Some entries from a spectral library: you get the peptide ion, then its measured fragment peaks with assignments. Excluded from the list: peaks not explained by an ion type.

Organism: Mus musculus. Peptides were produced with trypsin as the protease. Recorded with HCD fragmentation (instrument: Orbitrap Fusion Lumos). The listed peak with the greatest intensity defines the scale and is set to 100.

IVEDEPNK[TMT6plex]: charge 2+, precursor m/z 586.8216
185.165	100	a2+
201.123	10	int. VE-CO
212.103	3	int. PN
213.160	50	b2+
217.082	5	int. ED-CO
227.066	18	int. ED-H2O
229.118	12	int. VE
230.170	45	intact tag
245.077	27	int. ED
342.203	5	b3+
344.145	20	int. VED
356.109	6	int. EDE-H2O
374.120	14	int. EDE
376.276	47	y1+
457.230	7	b4+
473.188	5	int. VEDE
473.292	6	y2-NH3+
490.319	43	y2+
569.362	7	y3-H2O+
570.345	4	y3-NH3+
698.403	23	y4-H2O+
716.414	36	y4+
831.441	44	y5+
942.474	14	y6-H2O+
943.454	3	y6-NH3+
960.483	63	y6+
1059.549	5	y7+
Conf.: high

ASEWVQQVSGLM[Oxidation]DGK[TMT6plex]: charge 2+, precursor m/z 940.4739
159.091	40	immonium W
230.170	37	intact tag
270.108	25	b3-H2O+
288.119	15	b3+
376.275	33	y1+
433.297	91	y2+
446.203	12	a4+
474.198	18	b4+
548.324	27	y3+
573.267	15	b5+
631.361	31	y4-CH4SO+
695.358	11	y4+
801.467	39	y6-CH4SO+
865.464	16	y6+
888.498	100	y7-CH4SO+
952.496	39	y7+
987.566	57	y8-CH4SO+
1051.566	14	y8+
1115.626	26	y9-CH4SO+
1243.681	25	y10-CH4SO+
Conf.: high

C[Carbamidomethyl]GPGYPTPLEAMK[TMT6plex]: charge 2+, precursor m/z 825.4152
136.076	10	immonium Y
155.081	16	int. GP
183.149	9	int. PL-CO
211.144	7	int. PL
218.059	9	b2+
230.170	31	intact tag
315.112	9	b3+
318.145	9	int. PGY
340.187	10	int. PLE
344.139	9	a4+
372.134	18	b4+
376.276	46	y1+
411.224	9	int. PLEA
507.316	31	y2+
578.354	47	y3+
707.396	36	y4+
820.479	12	y5+
917.532	100	y6+
1018.580	15	y7+
1097.622	7	y8-H2O+
1115.632	81	y8+
Conf.: high